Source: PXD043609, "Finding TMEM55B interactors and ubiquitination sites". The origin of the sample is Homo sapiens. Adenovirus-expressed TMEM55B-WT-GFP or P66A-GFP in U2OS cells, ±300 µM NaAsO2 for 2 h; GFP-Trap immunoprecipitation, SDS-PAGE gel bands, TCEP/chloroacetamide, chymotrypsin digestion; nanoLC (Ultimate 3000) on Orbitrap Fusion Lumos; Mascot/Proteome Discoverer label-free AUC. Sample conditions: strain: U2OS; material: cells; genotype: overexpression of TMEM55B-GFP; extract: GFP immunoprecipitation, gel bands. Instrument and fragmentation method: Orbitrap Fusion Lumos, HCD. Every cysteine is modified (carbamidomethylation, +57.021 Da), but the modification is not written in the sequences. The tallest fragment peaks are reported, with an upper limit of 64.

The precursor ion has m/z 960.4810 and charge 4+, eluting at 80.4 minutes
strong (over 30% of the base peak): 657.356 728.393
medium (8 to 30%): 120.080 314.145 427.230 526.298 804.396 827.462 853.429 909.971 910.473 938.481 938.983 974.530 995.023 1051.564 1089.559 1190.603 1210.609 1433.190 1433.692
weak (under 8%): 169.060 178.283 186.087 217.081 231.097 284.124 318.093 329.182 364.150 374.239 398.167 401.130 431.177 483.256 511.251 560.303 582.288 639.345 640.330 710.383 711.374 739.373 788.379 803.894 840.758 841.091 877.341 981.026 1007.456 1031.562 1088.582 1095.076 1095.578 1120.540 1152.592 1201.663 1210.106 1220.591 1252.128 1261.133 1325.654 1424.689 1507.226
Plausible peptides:
  GQQLVMMPNKHNVEVLGILSDDTETDFVAPGENLK, probability 99%
Modified residues: none | Elemental formula: C166H268N44O56S2 | Bonds covered: 24 of 34 | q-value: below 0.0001 | Taxon: Homo sapiens | Residues whose order the peaks leave open: G1-Q2, P8-V13, G31-E32, N33-K35
What each peak is:
374.24  y3
560.30  y5
657.36  y6
329.18  y6++
728.39  y7
827.46  y8
974.53  y9
1089.56  y10
1190.60  y11
186.09  b2
314.15  b3
427.23  b4
526.30  b5
788.38  b7
739.37  b13++
803.89  b14++
853.43  b15++
909.97  b16++
938.48  b17++
995.02  b18++
1051.56  b19++
1095.08  b20++
1152.59  b21++
1210.11  b22++
840.76  b23+++
1433.19  b26++
639.35  y6-H2O
640.33  y6-NH3
710.38  y7-H2O
169.06  b2-NH3
1252.13  b23-NH3++
1424.69  b26-NH3++
217.08  int. DT
231.10  int. TE
284.12  int. PGE
318.09  int. SDD
364.15  int. TDF
398.17  int. PGEN
431.18  int. LSDD
511.25  int. PGENL
120.08  imm(F)
804.40  b14++ 13C
841.09  b23+++ 13C
910.47  b16++ 13C
938.98  b17++ 13C
1095.58  b20++ 13C
1210.61  b22++ 13C
1433.69  b26++ 13C